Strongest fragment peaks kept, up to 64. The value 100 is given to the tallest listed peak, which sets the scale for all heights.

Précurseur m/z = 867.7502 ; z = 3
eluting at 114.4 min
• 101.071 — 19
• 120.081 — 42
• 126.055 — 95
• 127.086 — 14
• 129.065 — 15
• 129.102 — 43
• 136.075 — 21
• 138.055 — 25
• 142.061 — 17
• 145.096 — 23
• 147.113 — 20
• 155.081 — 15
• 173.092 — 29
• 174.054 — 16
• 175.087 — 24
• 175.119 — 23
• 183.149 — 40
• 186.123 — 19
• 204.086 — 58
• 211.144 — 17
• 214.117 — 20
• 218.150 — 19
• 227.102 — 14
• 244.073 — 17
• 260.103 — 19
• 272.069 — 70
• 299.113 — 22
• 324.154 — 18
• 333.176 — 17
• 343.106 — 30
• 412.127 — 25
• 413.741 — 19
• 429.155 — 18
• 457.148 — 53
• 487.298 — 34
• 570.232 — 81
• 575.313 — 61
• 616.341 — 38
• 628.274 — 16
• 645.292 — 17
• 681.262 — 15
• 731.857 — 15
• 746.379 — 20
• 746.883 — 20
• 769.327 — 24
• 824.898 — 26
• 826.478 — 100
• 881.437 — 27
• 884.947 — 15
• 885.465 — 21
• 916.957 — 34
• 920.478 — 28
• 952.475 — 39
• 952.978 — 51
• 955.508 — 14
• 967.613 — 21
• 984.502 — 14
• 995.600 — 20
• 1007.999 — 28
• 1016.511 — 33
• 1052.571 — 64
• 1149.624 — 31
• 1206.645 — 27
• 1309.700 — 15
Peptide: [Gln->pyro-Glu]-QC[Carbamidomethyl]ANLQAAIADAEQRGEM[Oxidation]ALKDAK (almost certain)
Chemical formula: C106H177N33O39S2; Error: -1.4 ppm; Matched intensity: 38%; Cleavages seen: 11 of 23; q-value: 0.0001; Order not shown by the fragments: Q1-C2, A10-K21
Fragment ions:
• 101.071 — 19 (imm. Q)
• 120.081 — 42 (unknown)
• 126.055 — 95 (unknown)
• 127.086 — 14 (unknown)
• 129.065 — 15 (unknown)
• 129.102 — 43 (y1-H2O)
• 136.075 — 21 (unknown)
• 138.055 — 25 (unknown)
• 142.061 — 17 (unknown)
• 145.096 — 23 (unknown)
• 147.113 — 20 (y1)
• 155.081 — 15 (unknown)
• 173.092 — 29 (unknown)
• 174.054 — 16 (unknown)
• 175.087 — 24 (unknown)
• 175.119 — 23 (unknown)
• 183.149 — 40 (unknown)
• 186.123 — 19 (unknown)
• 204.086 — 58 (unknown)
• 211.144 — 17 (unknown)
• 214.117 — 20 (unknown)
• 218.150 — 19 (y2)
• 227.102 — 14 (unknown)
• 244.073 — 17 (a2)
• 260.103 — 19 (unknown)
• 272.069 — 70 (b2)
• 299.113 — 22 (unknown)
• 324.154 — 18 (unknown)
• 333.176 — 17 (y3)
• 343.106 — 30 (b3)
• 412.127 — 25 (unknown)
• 413.741 — 19 (unknown)
• 429.155 — 18 (a4)
• 457.148 — 53 (b4)
• 487.298 — 34 (unknown)
• 570.232 — 81 (b5)
• 575.313 — 61 (unknown)
• 616.341 — 38 (unknown)
• 628.274 — 16 (unknown)
• 645.292 — 17 (unknown)
• 681.262 — 15 (b6-NH3)
• 731.857 — 15 (unknown)
• 746.379 — 20 (unknown)
• 746.883 — 20 (unknown)
• 769.327 — 24 (b7)
• 824.898 — 26 (y15++)
• 826.478 — 100 (unknown)
• 881.437 — 27 (y16++)
• 884.947 — 15 (unknown)
• 885.465 — 21 (unknown)
• 916.957 — 34 (y17++)
• 920.478 — 28 (y18-CH4SO++)
• 952.475 — 39 (y18++)
• 952.978 — 51 (y18++ iso1)
• 955.508 — 14 (unknown)
• 967.613 — 21 (unknown)
• 984.502 — 14 (y19-CH4SO++)
• 995.600 — 20 (unknown)
• 1007.999 — 28 (y19-NH3++)
• 1016.511 — 33 (y19++)
• 1052.571 — 64 (unknown)
• 1149.624 — 31 (unknown)
• 1206.645 — 27 (unknown)
• 1309.700 — 15 (unknown)

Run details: Species listed for the study: Mycobacterium tuberculosis and Homo sapiens. Recorded for this sample: extract: FASP tryptic digest. Cleavage enzyme: trypsin. Note that the data were acquired on Q Exactive with HCD fragmentation.